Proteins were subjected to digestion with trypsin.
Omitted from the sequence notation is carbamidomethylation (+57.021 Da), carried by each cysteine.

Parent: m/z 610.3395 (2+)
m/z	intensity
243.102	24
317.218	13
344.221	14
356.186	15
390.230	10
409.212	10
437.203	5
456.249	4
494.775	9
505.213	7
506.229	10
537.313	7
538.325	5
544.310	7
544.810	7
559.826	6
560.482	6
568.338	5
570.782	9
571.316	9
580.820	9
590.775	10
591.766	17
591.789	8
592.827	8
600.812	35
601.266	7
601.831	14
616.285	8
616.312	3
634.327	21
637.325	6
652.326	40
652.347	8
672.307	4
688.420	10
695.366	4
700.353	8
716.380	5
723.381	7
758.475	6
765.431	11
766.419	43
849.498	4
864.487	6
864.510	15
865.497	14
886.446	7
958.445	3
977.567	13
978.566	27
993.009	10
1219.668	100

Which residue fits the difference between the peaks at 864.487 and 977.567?
With a residue mass of 113.084, leucine or isoleucine (L/I) matches the gap of 113.080.

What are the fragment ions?
ion	m/z
y4+	537.313
y5+	652.347
y6+	765.431
y7+	864.487
y8+	977.567
b2+	243.102
b3+	356.186
b5+	568.338
y5-H2O+	634.327
y9-H2O++	544.310
y9-NH3++	544.810
prec-NH3++	601.831
prec+	1219.668

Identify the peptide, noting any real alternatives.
{"NQLVLDFSRK": "99%"}